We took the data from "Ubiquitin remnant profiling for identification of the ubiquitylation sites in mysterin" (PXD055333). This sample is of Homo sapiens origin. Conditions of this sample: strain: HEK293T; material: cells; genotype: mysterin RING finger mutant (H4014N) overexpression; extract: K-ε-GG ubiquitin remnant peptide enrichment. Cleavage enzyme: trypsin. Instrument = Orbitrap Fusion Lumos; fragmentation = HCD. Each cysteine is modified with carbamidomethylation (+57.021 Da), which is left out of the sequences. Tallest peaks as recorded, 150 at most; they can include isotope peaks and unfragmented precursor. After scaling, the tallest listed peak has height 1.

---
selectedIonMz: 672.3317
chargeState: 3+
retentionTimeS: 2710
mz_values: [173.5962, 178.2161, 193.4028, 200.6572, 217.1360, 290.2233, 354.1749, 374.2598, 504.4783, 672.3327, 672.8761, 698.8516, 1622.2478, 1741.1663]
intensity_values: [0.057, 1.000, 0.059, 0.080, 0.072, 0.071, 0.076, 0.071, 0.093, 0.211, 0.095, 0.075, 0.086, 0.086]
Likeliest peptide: [Gln->pyro-Glu]-QK[GG]QHTEHLRLDNDQR [60%]
Identified fragments:
- 672.3327: p+++
- 354.1749: b2
- 698.8516: y11++